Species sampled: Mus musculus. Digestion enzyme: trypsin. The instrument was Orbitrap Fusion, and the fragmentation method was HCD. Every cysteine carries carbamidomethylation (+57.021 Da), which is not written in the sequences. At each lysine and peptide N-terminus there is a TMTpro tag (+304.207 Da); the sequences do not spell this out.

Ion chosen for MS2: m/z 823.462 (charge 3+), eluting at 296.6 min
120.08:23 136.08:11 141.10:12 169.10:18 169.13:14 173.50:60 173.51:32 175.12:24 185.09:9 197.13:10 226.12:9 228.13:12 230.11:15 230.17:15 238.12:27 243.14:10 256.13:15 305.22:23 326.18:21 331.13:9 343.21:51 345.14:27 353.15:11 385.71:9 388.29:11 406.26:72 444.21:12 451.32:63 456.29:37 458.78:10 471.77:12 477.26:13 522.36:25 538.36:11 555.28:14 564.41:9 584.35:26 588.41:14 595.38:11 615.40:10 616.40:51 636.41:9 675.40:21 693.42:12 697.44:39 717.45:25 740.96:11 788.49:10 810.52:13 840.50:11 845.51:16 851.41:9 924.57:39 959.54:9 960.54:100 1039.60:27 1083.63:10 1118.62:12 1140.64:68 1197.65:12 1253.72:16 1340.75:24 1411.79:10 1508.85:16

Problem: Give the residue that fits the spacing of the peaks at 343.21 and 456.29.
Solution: The two peaks differ by 113.08; this matches leucine or isoleucine (L/I), residue mass 113.08.

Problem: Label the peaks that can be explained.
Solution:
* 175.12 = y1 +R
* 343.21 = y3 +PA
* 456.29 = y4 +L
* 584.35 = y5 +Q
* 697.44 = y6 +L
* 810.52 = y7 +L
* 924.57 = y8 +N
* 1039.60 = y9 +D
* 1140.64 = y10 +T
* 1253.72 = y11 +I
* 1340.75 = y12 +S
* 1411.79 = y13 +A
* 1508.85 = y14 +P
* 406.26 = b1 +T
* 616.40 = b3 +PL
* 717.45 = b4 +T
* 845.51 = b5 +Q
* 960.54 = b6 +D
* 326.18 = y3-17
* 1197.65 = b9-18
* 588.41 = a3
* 141.10 = internal PA-28
* 169.10 = internal PA
* 228.13 = internal NL
* 230.11 = internal TQ
* 238.12 = internal PAS-18
* 256.13 = internal PAS
* 331.13 = internal TDN
* 345.14 = internal TQD
* 444.21 = internal ITDN
* 555.28 = internal PLTQD
* 305.22 = whole tag

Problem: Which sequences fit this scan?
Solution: TPLTQDPASITDNLLQLPAR
ID confidence: secure, 99%